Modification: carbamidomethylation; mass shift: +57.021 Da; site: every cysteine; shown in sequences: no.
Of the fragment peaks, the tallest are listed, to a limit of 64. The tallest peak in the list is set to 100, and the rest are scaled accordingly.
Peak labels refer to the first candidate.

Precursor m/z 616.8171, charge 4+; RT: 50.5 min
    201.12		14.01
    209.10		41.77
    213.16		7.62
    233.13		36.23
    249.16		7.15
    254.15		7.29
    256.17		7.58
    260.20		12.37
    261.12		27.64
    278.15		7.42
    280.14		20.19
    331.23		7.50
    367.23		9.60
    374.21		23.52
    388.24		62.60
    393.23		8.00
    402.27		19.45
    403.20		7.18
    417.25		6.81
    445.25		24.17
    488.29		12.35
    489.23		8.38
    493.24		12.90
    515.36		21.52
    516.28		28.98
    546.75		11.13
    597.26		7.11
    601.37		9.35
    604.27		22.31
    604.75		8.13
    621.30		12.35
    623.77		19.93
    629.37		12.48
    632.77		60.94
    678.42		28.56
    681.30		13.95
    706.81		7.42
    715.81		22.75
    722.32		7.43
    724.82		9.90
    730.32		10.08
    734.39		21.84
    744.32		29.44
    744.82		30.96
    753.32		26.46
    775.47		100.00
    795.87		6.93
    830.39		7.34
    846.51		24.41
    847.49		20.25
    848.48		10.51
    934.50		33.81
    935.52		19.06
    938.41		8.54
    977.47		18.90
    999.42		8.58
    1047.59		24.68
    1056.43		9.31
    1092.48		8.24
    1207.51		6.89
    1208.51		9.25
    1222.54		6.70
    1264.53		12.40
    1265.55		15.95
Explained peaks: [(260.20, "y2 +LK"), (331.23, "y3 +A"), (402.27, "y4 +A"), (515.36, "y5 +L"), (678.42, "y6 +Y"), (775.47, "y7 +P"), (388.24, "y7 2+"), (846.51, "y8 +A"), (629.37, "y13 2+"), (209.10, "b2 +AH"), (280.14, "b3 +A"), (393.23, "b4 +I"), (830.39, "b8"), (977.47, "b9 +F"), (489.23, "b9 2+"), (546.75, "b10 2+ +D"), (1207.51, "b11 +D"), (604.27, "b11 2+"), (1264.53, "b12 +G"), (632.77, "b12 2+"), (681.30, "b13 2+ +P"), (724.82, "b14 2+ +S"), (753.32, "b15 2+ +G"), (623.77, "b12-H2O 2+"), (715.81, "b14-H2O 2+"), (744.32, "b15-H2O 2+"), (233.13, "int(PY-CO)"), (256.17, "int(LAA)"), (261.12, "int(PY)"), (374.21, "int(PYL)"), (445.25, "int(LAPY)"), (516.28, "int(PYLAA)"), (744.82, "b15-H2O 2+ isotope"), (1208.51, "b11 isotope"), (1265.55, "b12 isotope")]
Hits: {"AHAIGNHEFDDGPSGLAPYLAALK": "99%"}
Mass error: +8.5 ppm
Bond coverage: 18 of 23
Measured neutral mass: 2463.239 Da
Peptide ends: one end was not made by the enzyme
Order not fixed by the main ion series: A1-H2, G5-E8, L23-K24

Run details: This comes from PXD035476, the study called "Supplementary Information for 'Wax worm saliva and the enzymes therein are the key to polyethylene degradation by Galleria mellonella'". The sample was sourced from Galleria mellonella. The study asks whether wax worm (Galleria mellonella larva) saliva and its enzymes oxidize and depolymerize polyethylene. Saliva proteins were profiled by shotgun proteomics, and fractions from size exclusion and ion exchange chromatography were analysed to narrow down candidate oxidases. Experimental condition: material: saliva; time: larva; medium: beeswax. enzyme=trypsin. Which instrument? Q Exactive HF.